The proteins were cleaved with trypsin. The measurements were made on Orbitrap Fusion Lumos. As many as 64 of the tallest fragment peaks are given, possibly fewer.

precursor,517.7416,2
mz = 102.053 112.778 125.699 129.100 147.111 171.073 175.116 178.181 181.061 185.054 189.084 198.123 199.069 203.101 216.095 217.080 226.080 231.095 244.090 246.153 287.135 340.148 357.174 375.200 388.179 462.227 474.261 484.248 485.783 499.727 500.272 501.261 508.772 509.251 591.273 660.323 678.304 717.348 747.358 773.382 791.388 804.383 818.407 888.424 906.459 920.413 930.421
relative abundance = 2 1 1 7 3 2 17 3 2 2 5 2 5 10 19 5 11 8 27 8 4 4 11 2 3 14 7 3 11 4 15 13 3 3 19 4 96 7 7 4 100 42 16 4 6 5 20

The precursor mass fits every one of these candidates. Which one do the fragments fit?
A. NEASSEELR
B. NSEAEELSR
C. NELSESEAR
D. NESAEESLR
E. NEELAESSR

NELSESEAR, option C.

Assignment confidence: 99%
Labelled peaks: 175.116 -> y1, 246.153 -> y2, 375.200 -> y3, 462.227 -> y4, 591.273 -> y5, 678.304 -> y6, 791.388 -> y7, 920.413 -> y8, 244.090 -> b2, 357.174 -> b3, 287.135 -> y5-H2O++, 773.382 -> y7-H2O, 226.080 -> b2-H2O, 340.148 -> b3-NH3, 216.095 -> a2, 189.084 -> internal-SE-CO, 199.069 -> internal-SE-H2O, 217.080 -> internal-SE, 102.053 -> imm. E